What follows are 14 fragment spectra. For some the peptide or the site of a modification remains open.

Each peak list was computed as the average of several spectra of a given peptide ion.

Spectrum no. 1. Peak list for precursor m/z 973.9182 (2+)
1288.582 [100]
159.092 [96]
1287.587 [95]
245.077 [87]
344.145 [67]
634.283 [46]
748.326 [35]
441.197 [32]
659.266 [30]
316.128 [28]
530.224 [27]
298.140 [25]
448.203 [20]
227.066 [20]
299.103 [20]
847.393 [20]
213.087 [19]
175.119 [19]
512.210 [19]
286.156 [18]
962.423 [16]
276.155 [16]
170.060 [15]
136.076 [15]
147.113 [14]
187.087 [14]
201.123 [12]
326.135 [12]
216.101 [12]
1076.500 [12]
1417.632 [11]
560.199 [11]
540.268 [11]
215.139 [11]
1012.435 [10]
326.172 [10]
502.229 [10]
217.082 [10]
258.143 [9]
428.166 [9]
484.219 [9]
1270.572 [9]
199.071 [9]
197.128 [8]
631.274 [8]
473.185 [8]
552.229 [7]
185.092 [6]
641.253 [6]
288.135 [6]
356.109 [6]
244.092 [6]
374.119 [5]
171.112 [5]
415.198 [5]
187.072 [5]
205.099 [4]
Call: EDVWEPDLDVN(+0.98)WGDEK (confidence 0.99)
Chemical formula: C86H119N19O33
Backbone bonds with an ion: 9 of 15
Taxon: Escherichia coli
Interpreted peaks: 147.113 y1, 159.092 imm W, 185.092 PD-CO internal, 213.087 PD internal, 217.082 a2, 227.066 b2-H2O, 245.077 b2, 258.143 y2-H2O, 276.155 y2, 286.156 VW internal, 288.135 WE-CO internal, 316.128 WE internal, 326.135 b3-H2O, 326.172 PDL internal, 344.145 b3, 415.198 VWE internal, 441.197 PDLD internal, 448.203 y4, 502.229 a4, 512.210 b4-H2O, 530.224 b4, 540.268 PDLDV internal, 631.274 a5, 634.283 y5, 641.253 b5-H2O, 659.266 b5, 1076.500 y9

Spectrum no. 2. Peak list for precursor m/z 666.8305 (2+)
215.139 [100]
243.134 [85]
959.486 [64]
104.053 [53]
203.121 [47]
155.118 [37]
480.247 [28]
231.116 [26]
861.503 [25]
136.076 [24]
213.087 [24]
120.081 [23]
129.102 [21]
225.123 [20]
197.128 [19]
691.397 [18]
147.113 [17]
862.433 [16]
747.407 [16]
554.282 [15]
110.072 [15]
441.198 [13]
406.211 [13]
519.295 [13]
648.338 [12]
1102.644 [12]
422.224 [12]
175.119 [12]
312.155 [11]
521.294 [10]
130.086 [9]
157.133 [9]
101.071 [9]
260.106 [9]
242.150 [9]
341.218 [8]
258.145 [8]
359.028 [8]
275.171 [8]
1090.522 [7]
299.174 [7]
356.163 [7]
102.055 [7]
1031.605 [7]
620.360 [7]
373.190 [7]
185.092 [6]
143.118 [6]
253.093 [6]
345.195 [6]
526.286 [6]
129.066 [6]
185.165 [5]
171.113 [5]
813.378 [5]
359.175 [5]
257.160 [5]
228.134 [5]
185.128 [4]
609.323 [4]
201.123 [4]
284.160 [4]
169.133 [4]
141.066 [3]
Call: ELMPDVELMQK (confidence 0.99)
Chemical formula: C57H97N13O19S2
Backbone bonds with an ion: 9 of 10
Taxon: Escherichia coli
Interpreted peaks: 101.071 imm Q, 102.055 a1, 104.053 imm M, 129.102 y1-H2O, 130.086 y1-NH3, 147.113 y1, 185.092 PD-CO internal, 213.087 PD internal, 215.139 a2, 225.123 b2-H2O, 243.134 b2, 257.160 y2-H2O, 258.145 y2-NH3, 260.106 MQ internal, 275.171 y2, 312.155 PDV internal, 356.163 b3-H2O, 373.190 LMQ internal, 406.211 y3, 441.198 PDVE internal, 480.247 y8++, 519.295 y4, 554.282 PDVEL internal, 648.338 y5, 747.407 y6, 862.433 y7, 959.486 y8, 1090.522 y9

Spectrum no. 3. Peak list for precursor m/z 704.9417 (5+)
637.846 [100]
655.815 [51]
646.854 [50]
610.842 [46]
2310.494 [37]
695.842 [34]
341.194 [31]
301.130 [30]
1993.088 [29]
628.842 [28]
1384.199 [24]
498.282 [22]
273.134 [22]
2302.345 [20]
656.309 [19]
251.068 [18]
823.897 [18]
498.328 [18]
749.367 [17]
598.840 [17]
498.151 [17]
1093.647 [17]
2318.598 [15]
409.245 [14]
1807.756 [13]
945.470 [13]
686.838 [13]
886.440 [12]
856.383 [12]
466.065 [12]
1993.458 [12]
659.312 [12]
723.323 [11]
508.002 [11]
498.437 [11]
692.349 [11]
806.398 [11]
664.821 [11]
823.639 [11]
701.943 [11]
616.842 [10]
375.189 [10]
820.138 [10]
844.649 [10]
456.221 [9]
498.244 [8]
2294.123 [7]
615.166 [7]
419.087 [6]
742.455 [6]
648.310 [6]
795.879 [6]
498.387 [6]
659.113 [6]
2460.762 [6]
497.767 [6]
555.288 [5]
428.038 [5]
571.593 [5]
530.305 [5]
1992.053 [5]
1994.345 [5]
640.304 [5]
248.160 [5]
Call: ELEEAVM(+15.99)SDRDTGAAAEPRAPVVTIM(+15.99)GHVDHGK (confidence 0.60) or something else (confidence 0.40)
Interpreted peaks: 341.194 y3, 375.189 y7++, 456.221 y4, 555.288 y5, 692.349 y6, 749.367 y7

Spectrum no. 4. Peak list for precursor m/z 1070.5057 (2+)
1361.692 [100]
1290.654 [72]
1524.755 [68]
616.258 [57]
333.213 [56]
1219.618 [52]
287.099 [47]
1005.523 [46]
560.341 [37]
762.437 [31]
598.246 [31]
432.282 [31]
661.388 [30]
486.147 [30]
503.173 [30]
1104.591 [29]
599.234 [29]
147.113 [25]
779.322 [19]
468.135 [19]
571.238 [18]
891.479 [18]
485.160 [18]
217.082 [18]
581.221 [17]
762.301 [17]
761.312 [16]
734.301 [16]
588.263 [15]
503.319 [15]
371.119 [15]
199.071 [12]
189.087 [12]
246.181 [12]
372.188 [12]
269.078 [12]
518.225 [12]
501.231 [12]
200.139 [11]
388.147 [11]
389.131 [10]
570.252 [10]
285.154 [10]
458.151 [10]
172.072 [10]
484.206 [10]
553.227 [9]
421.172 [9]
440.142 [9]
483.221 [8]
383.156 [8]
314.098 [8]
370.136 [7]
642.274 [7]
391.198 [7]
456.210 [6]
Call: DTN(+0.98)GNLYAADVNETTGAVSVK (confidence 0.95) or DTNGN(+0.98)LYAADVNETTGAVSVK (confidence 0.05)
The site of the modification is ambiguous.
Chemical formula: C89H142N24O37
Backbone bonds with an ion: 18 of 20
Taxon: Escherichia coli
Interpreted peaks for the first candidate: 147.113 y1, 172.072 GN internal, 189.087 a2, 199.071 b2-H2O, 217.082 b2, 246.181 y2, 285.154 GNL internal, 287.099 N(+0.98)GN internal, 314.098 b3-H2O, 333.213 y3, 371.119 b4-H2O, 388.147 TN(+0.98)GN internal, 389.131 b4, 391.198 NLY internal, 421.172 YAAD internal, 432.282 y4, 485.160 b5-H2O, 486.147 b5-NH3, 503.173 b5, 503.319 y5, 560.341 y6, 588.263 a6, 598.246 b6-H2O, 599.234 b6-NH3, 616.258 b6, 661.388 y7, 761.312 b7-H2O, 762.301 b7-NH3, 762.437 y8, 779.322 b7, 891.479 y9, 1005.523 y10, 1104.591 y11, 1219.618 y12, 1290.654 y13, 1361.692 y14, 1524.755 y15

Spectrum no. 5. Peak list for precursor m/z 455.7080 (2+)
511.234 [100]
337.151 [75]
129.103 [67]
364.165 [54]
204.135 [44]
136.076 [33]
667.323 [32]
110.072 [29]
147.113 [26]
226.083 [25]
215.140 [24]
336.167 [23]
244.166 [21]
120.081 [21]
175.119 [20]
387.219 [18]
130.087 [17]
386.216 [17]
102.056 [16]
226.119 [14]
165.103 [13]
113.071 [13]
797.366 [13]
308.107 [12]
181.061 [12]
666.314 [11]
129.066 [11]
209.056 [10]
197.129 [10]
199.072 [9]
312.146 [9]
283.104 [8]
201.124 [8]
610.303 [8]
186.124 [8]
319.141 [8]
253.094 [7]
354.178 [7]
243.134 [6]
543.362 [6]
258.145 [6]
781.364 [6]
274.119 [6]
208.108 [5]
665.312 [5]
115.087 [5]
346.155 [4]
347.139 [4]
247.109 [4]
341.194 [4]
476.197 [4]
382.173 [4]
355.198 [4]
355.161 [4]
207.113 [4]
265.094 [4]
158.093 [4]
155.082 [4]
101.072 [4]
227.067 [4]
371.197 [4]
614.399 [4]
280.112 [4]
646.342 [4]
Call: ENGVFC(+57.02)GK (confidence 0.99)
Chemical formula: C38H59N11O13S
Backbone bonds with an ion: 7 of 7
Taxon: Escherichia coli
Interpreted peaks: 102.056 a1, 120.081 imm F, 129.103 y1-H2O, 130.087 y1-NH3, 147.113 y1, 186.124 y2-H2O, 204.135 y2, 226.083 b2-H2O, 227.067 b2-NH3, 283.104 b3-H2O, 346.155 y3-H2O, 347.139 y3-NH3, 364.165 y3, 382.173 b4-H2O, 511.234 y4, 610.303 y5, 667.323 y6, 781.364 y7

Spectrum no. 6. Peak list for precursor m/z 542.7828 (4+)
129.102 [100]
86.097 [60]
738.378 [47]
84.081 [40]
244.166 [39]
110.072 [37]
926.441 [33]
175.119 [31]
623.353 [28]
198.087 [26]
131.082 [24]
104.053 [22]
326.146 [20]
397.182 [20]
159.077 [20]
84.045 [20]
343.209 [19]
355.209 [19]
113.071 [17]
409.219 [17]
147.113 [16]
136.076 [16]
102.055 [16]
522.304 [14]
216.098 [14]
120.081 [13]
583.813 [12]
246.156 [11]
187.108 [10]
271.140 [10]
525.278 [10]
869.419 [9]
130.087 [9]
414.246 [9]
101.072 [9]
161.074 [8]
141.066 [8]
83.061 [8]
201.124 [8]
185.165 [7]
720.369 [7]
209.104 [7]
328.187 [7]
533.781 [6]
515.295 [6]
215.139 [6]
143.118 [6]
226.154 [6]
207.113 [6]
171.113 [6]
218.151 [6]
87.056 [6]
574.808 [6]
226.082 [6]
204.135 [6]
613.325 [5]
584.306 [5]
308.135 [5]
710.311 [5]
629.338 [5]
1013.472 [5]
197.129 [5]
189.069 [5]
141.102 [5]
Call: DVKPVESRPASPFENTAPAR (confidence 0.90)
Chemical formula: C94H150N28O31
Backbone bonds with an ion: 6 of 19
Taxon: Escherichia coli
Interpreted peaks: 84.045 imm E-H2O, 84.081 imm K-NH3, 87.056 imm N, 102.055 imm E, 120.081 imm F, 175.119 y1, 187.108 a2, 246.156 y2, 414.246 y4, 515.295 y5, 574.808 b11-H2O++, 583.813 b11++, 584.306 b11++ iso1, 629.338 y6, 869.419 b16-NH3++

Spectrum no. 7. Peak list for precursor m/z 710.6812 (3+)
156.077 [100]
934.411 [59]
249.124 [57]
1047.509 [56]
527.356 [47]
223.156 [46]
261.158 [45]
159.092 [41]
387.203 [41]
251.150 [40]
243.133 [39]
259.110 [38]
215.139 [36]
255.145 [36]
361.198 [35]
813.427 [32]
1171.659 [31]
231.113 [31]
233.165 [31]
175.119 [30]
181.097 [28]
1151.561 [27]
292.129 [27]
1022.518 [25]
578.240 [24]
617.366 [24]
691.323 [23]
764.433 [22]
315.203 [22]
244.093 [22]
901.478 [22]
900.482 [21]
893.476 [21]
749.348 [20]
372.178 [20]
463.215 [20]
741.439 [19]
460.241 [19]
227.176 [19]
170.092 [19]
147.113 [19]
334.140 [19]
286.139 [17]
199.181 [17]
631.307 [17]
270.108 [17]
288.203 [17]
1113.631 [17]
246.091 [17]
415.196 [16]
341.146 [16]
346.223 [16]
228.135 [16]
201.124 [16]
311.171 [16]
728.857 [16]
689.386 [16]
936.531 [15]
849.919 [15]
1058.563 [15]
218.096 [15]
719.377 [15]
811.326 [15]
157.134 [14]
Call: EFGVELYDLNHPYQGIVH (confidence 0.60) or something else (confidence 0.40)
Interpreted peaks: 156.077 y1, 249.124 a2, 255.145 y2, 259.110 b2-H2O, 286.139 GVE internal, 334.140 b3, 415.196 b4-H2O, 719.377 y12-H2O++, 813.427 y7, 1047.509 y9-NH3

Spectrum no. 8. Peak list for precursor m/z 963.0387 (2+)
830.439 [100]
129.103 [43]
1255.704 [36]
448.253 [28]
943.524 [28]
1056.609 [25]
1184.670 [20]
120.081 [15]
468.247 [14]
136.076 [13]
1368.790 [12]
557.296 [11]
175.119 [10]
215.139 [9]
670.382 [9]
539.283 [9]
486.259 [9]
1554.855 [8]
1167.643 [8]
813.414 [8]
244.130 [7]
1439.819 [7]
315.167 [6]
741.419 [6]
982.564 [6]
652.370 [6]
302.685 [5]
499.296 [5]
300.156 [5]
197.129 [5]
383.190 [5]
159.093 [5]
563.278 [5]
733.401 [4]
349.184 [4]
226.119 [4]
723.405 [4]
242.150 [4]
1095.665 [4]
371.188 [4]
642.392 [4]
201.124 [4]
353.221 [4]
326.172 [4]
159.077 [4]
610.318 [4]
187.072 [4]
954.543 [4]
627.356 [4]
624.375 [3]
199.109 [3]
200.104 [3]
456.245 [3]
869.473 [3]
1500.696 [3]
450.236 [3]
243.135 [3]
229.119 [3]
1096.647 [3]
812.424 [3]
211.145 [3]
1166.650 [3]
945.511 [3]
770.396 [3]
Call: ELKDALAQLIPGLDVSSR (confidence 0.99)
Chemical formula: C84H145N23O28
Backbone bonds with an ion: 13 of 17
Interpreted peaks: 159.077 DA-CO internal, 175.119 y1, 187.072 DA internal, 200.104 AQ internal, 201.124 LD-CO internal, 211.145 IP internal, 215.139 a2, 229.119 LD internal, 242.150 QL internal, 243.135 b2, 244.130 KD internal, 300.156 DAL internal, 315.167 KDA internal, 349.184 y3, 353.221 b3-H2O, 371.188 DALA internal, 383.190 PGLD internal, 448.253 y4, 468.247 b4-H2O, 486.259 b4, 539.283 b5-H2O, 557.296 b5, 563.278 y5, 642.392 a6, 652.370 b6-H2O, 670.382 b6, 723.405 b7-H2O, 741.419 b7, 812.424 y8-H2O, 813.414 y8-NH3, 830.439 y8, 869.473 b8, 943.524 y9, 982.564 b9, 1056.609 y10, 1166.650 y11-H2O, 1167.643 y11-NH3, 1184.670 y11, 1255.704 y12, 1368.790 y13, 1439.819 y14, 1554.855 y15

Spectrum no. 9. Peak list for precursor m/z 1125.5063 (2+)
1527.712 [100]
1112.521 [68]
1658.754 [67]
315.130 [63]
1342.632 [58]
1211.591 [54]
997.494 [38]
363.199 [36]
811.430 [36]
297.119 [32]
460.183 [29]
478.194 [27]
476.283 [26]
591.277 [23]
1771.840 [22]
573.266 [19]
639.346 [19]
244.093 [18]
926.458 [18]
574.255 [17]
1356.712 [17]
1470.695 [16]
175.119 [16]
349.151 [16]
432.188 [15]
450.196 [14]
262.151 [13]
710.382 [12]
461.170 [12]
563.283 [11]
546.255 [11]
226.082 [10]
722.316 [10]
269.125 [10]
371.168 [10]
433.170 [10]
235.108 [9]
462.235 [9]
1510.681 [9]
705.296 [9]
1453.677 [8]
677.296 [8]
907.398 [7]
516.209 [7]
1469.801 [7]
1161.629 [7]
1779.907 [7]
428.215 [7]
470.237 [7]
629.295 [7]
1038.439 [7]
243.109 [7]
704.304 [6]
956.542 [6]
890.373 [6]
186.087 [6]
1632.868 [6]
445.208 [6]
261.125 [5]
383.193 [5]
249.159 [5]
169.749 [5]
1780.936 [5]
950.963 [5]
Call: ENAYLMGQ(+0.98)MVDADTAYITSR (confidence 0.95)
Chemical formula: C95H148N24O35S2
Backbone bonds with an ion: 17 of 19
Taxon: Escherichia coli
Interpreted peaks: 175.119 y1, 186.087 NA internal, 226.082 b2-H2O, 235.108 AY internal, 244.093 b2, 262.151 y2, 297.119 b3-H2O, 315.130 b3, 349.151 NAY internal, 363.199 y3, 450.196 a4, 460.183 b4-H2O, 461.170 b4-NH3, 462.235 NAYL internal, 476.283 y4, 478.194 b4, 563.283 a5, 573.266 b5-H2O, 574.255 b5-NH3, 591.277 b5, 639.346 y5, 704.304 b6-H2O, 705.296 b6-NH3, 710.382 y6, 722.316 b6, 811.430 y7, 890.373 b8-H2O, 926.458 y8, 997.494 y9, 1112.521 y10, 1211.591 y11, 1342.632 y12, 1510.681 y14-H2O

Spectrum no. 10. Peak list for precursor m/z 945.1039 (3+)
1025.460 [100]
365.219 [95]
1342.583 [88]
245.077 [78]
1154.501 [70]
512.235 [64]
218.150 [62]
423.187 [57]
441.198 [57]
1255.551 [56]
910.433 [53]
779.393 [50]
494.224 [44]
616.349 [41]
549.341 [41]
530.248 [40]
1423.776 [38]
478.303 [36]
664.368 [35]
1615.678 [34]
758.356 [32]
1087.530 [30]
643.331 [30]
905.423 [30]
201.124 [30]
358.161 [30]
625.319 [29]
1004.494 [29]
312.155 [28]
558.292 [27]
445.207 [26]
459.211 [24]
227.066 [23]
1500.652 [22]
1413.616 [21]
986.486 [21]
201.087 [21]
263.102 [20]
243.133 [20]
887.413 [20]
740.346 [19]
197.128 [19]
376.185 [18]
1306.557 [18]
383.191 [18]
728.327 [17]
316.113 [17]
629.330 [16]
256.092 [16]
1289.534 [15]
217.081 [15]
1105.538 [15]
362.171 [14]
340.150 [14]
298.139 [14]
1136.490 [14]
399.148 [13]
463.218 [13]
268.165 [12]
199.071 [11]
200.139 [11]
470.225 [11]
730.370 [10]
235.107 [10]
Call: EDLTALDFVTIDSASTEDMDDALFAK (confidence 0.99)
Chemical formula: C122H189N27O48S
Backbone bonds with an ion: 23 of 25
Taxon: Escherichia coli
Interpreted peaks: 200.139 y2-H2O, 201.124 y2-NH3, 217.081 a2, 218.150 y2, 227.066 b2-H2O, 235.107 DF-CO internal, 245.077 b2, 263.102 DF internal, 340.150 b3-H2O, 358.161 b3, 362.171 DFV internal, 365.219 y3, 376.185 LDF internal, 441.198 b4-H2O, 459.211 b4, 463.218 DFVT internal, 478.303 y4, 512.235 b5-H2O, 530.248 b5, 549.341 y5, 625.319 b6-H2O, 643.331 b6, 664.368 y6, 730.370 a7, 740.346 b7-H2O, 758.356 b7, 779.393 y7, 887.413 b8-H2O, 905.423 b8, 910.433 y8, 986.486 b9-H2O, 1004.494 b9, 1025.460 y9, 1087.530 b10-H2O, 1105.538 b10, 1136.490 y10-H2O, 1154.501 y10, 1255.551 y11, 1342.583 y12, 1413.616 y13, 1500.652 y14, 1615.678 y15

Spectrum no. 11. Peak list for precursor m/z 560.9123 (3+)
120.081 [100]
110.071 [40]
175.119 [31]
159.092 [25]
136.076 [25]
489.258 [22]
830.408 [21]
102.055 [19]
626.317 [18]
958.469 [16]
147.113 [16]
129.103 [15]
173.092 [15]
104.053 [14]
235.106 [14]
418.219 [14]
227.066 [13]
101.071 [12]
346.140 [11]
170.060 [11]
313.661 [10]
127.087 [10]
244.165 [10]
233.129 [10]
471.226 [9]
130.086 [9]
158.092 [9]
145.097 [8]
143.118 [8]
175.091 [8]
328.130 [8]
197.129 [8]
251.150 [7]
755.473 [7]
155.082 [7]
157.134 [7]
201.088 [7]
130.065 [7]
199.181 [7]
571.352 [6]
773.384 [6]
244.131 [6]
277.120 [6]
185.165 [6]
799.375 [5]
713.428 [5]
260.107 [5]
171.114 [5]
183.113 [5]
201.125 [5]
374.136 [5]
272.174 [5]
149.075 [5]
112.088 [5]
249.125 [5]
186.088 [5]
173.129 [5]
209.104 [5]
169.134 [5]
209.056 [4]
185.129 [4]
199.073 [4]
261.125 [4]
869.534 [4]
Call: EN(+0.98)FEAMQGFHAGWR (confidence 0.99)
Chemical formula: C75H101N21O22S
Backbone bonds with an ion: 7 of 13
Taxon: Escherichia coli
Interpreted peaks: 101.071 imm Q, 102.055 a1, 104.053 imm M, 110.071 imm H, 112.088 imm R-NH3, 120.081 imm F, 158.092 y1-NH3, 159.092 imm W, 173.092 EA-CO internal, 175.119 y1, 186.088 QG internal, 201.088 EA internal, 209.104 HA internal, 227.066 b2-H2O, 249.125 FE-CO internal, 260.107 MQ internal, 277.120 FE internal, 313.661 y5++, 374.136 b3-H2O, 418.219 y3, 471.226 y8-NH3++, 489.258 y4, 626.317 y5, 773.384 y6, 830.408 y7, 958.469 y8

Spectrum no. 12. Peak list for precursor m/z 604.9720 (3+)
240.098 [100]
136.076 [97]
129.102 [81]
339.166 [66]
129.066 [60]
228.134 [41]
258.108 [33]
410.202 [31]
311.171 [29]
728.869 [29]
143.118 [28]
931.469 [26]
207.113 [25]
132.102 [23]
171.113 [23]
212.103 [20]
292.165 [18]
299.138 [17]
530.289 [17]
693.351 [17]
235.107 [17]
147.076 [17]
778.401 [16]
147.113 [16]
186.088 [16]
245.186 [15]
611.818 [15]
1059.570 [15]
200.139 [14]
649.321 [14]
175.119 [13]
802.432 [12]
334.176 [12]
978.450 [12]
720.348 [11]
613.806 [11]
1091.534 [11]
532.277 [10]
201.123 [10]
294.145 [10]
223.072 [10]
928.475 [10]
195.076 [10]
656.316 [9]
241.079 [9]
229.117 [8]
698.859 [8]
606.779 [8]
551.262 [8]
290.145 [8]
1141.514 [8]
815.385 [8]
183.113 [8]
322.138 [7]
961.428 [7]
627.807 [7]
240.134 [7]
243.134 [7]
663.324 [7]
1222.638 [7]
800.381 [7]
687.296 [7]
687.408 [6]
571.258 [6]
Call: EQVAYYKEDEKGQIL (confidence 0.99)
Chemical formula: C81H125N19O28
Backbone bonds with an ion: 10 of 14
Taxon: Escherichia coli
Interpreted peaks: 132.102 y1, 136.076 imm Y, 143.118 VA-CO internal, 171.113 VA internal, 186.088 GQ internal, 200.139 QV-CO internal, 207.113 AY-CO internal, 228.134 QV internal, 235.107 AY internal, 240.098 b2-H2O, 241.079 b2-NH3, 245.186 y2, 258.108 b2, 292.165 YK internal, 334.176 VAY internal, 339.166 b3-H2O, 410.202 b4-H2O, 530.289 y9++, 611.818 y10++, 687.408 y6, 693.351 y11++, 728.869 y12++, 778.401 y13++, 802.432 y7, 931.469 y8, 1059.570 y9, 1222.638 y10

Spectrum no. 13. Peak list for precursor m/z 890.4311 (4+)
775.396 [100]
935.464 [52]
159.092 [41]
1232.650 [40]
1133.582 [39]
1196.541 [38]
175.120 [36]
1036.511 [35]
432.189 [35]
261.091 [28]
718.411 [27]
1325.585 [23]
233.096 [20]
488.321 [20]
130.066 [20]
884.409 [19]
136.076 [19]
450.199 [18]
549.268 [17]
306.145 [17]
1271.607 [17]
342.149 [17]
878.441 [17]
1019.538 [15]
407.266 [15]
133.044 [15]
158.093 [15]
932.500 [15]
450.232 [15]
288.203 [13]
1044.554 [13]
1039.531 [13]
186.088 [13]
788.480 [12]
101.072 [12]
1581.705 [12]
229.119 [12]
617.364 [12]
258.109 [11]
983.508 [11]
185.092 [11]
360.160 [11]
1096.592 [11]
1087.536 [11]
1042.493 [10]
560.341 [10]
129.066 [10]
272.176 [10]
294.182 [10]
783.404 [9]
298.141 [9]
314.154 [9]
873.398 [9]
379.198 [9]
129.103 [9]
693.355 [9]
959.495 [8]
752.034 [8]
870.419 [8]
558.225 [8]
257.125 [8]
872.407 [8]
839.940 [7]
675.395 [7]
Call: EMVESVTN(+0.98)PQRPPVIWIGAQEC(+57.02)TGC(+57.02)TESLLR (confidence 0.98)
Chemical formula: C151H244N42O51S3
Backbone bonds with an ion: 13 of 30
Interpreted peaks: 101.072 imm Q, 129.066 GA internal, 133.044 imm C(cam), 158.093 y1-NH3, 159.092 imm W, 175.120 y1, 229.119 VE internal, 233.096 a2, 257.125 GAQ internal, 258.109 QE internal, 261.091 b2, 288.203 y2, 294.182 PPV internal, 342.149 b3-H2O, 360.160 b3, 407.266 PPVI internal, 488.321 y4, 558.225 b5-H2O, 617.364 y5, 675.395 PQRPPV internal, 718.411 y6, 878.441 y7, 935.464 y8, 1036.511 y9, 1196.541 y10, 1325.585 y11, 1581.705 y14

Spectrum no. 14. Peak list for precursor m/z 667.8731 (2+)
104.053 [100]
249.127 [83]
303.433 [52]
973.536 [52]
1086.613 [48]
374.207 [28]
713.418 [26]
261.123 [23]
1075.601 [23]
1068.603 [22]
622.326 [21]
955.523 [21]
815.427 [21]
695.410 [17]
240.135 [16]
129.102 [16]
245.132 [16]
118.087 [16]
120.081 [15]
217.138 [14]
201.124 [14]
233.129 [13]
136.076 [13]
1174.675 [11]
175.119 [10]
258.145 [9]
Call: EKLASIAPYLMV (confidence 0.90)
Chemical formula: C62H103N13O17S
Backbone bonds with an ion: 5 of 11
Interpreted peaks: 104.053 imm M, 118.087 y1, 136.076 imm Y, 201.124 SI internal, 217.138 LM-CO internal, 233.129 PY-CO internal, 240.135 b2-H2O, 245.132 LM internal, 249.127 y2, 258.145 b2, 261.123 PY internal, 374.207 PYL internal, 622.326 y5, 695.410 b7-H2O, 713.418 b7, 955.523 b9-H2O, 973.536 b9, 1068.603 b10-H2O, 1086.613 b10

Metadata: The sample was obtained from Escherichia coli. MS2 fragmentation method: HCD.